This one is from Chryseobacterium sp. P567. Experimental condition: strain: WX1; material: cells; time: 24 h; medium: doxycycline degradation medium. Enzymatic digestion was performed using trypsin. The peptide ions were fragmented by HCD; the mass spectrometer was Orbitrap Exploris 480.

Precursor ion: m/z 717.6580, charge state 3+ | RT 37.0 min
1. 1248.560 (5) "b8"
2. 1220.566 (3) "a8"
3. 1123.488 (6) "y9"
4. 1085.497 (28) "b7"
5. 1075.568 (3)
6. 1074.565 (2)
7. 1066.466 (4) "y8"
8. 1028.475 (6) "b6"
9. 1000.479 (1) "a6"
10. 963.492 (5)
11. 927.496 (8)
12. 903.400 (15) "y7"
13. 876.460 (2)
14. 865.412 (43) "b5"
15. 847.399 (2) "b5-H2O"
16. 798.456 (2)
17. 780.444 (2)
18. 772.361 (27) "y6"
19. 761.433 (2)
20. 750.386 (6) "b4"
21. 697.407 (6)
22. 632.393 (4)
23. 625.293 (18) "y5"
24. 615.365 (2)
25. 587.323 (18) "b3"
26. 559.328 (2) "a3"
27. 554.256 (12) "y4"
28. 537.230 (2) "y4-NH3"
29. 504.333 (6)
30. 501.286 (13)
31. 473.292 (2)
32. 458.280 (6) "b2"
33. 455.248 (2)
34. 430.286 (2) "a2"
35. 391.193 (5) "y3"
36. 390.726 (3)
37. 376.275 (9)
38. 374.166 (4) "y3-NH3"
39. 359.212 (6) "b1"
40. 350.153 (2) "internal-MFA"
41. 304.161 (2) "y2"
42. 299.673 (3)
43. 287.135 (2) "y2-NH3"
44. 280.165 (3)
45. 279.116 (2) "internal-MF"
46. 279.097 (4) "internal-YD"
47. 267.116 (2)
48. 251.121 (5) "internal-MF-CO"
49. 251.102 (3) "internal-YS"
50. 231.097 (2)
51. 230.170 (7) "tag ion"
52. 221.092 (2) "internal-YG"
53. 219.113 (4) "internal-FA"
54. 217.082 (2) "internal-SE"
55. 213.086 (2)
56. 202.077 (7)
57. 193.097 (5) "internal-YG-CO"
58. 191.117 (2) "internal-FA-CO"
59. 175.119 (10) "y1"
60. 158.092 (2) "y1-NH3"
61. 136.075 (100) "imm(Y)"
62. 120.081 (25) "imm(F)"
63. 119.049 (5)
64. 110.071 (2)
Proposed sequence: (+229.16)-EVEYDYGYMFAYSER [99%]
PTMs: a TMT 6/10/11-plex tag on the N-terminus | Elemental formula: C96[13C]4H136N19[15N]O31S | Precursor error: +0.7 ppm | Matched intensity: 80% | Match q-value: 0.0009 | Measured neutral mass: 2149.952 Da | Order taken from the database: none